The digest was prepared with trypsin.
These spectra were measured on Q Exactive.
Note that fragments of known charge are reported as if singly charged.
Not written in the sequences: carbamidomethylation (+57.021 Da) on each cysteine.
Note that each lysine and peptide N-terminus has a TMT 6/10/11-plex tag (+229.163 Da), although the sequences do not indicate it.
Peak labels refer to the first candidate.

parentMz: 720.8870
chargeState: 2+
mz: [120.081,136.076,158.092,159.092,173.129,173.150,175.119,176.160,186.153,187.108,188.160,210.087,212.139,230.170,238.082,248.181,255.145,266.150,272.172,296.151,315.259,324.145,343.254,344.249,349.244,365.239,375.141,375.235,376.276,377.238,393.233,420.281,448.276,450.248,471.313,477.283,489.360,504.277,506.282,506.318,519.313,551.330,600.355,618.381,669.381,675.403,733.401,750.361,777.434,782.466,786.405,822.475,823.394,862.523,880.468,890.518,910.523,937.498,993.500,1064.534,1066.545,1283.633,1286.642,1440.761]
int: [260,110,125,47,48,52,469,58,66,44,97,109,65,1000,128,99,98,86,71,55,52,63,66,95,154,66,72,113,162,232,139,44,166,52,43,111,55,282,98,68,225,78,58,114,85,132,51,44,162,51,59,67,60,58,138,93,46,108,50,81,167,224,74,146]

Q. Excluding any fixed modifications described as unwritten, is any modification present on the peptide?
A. Negative.

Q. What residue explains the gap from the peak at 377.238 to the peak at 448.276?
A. The distance between the peaks is 71.038, which fits the residue mass of alanine (A), 71.037.

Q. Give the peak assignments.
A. [(175.119, "y1+"), (375.235, "y3+"), (504.277, "y4+"), (823.394, "y7+"), (993.500, "y9+"), (1064.534, "y10+"), (377.238, "b1+"), (448.276, "b2+"), (519.313, "b3+"), (618.381, "b4+"), (675.403, "b5+"), (822.475, "b6+"), (937.498, "b7+"), (1066.545, "b8+"), (158.092, "y1-NH3+"), (349.244, "a1+"), (420.281, "a2+"), (1440.761, "prec+"), (120.081, "imm(F)"), (230.170, "intact tag")]

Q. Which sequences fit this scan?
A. FAAVGFDESLR
Estimated confidence: 99%

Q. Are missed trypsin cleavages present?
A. No site was missed.

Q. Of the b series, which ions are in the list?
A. b1, b2, b3, b4, b5, b6, b7 and b8.